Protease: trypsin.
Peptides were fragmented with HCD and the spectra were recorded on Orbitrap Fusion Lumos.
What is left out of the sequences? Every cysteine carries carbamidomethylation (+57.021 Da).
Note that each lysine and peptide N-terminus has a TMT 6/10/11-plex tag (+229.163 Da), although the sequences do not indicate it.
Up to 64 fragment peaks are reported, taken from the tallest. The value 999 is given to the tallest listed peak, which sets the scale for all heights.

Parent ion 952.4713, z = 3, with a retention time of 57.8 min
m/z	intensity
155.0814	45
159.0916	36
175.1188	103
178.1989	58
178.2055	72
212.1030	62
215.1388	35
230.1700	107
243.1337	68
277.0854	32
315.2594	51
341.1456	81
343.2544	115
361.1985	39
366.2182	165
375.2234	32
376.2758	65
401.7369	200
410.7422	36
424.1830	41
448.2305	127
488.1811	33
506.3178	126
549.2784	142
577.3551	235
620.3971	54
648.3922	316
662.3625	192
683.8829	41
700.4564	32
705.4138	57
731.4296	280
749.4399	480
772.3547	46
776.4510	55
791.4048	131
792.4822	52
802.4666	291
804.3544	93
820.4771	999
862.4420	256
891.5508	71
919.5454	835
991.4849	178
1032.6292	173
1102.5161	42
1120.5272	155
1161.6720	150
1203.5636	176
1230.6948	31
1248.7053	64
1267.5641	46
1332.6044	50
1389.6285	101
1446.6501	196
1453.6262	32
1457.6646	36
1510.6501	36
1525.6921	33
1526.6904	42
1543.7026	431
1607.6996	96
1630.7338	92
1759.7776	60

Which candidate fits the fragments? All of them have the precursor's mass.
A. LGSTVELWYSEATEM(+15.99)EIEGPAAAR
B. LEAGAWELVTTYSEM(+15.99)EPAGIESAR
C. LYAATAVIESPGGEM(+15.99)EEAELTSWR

The answer is C, LYAATAVIESPGGEM(+15.99)EEAELTSWR.

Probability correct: 0.99
Annotation:
y1+: 175.1188
y2+: 361.1985
y3+: 448.2305
y4+: 549.2784
y5+: 662.3625
y6+: 791.4048
y7+: 862.4420
y8+: 991.4849
y9+: 1120.5272
y10+: 1267.5641
y12+: 1453.6262
y13+: 1510.6501
y14+: 1607.6996
y14++: 804.3544
b1+: 343.2544
b2+: 506.3178
b3+: 577.3551
b4+: 648.3922
b5+: 749.4399
b6+: 820.4771
b7+: 919.5454
b8+: 1032.6292
b9+: 1161.6720
b10+: 1248.7053
y9-H2O+: 1102.5161
y10-CH4SO+: 1203.5636
y11-CH4SO+: 1332.6044
y12-CH4SO+: 1389.6285
y13-CH4SO+: 1446.6501
y14-CH4SO+: 1543.7026
y14-CH4SO++: 772.3547
y15-CH4SO+: 1630.7338
y16-CH4SO+: 1759.7776
b5-H2O+: 731.4296
b6-H2O+: 802.4666
b10-H2O+: 1230.6948
a1+: 315.2594
a4+: 620.3971
a6+: 792.4822
a7+: 891.5508
internal PG: 155.0814
internal PGG: 212.1030
internal LT: 215.1388
internal IE: 243.1337
internal EM(+15.99): 277.0854
internal PGGE: 341.1456
internal PGGEM(+15.99): 488.1811
imm. W: 159.0916
tag ion: 230.1700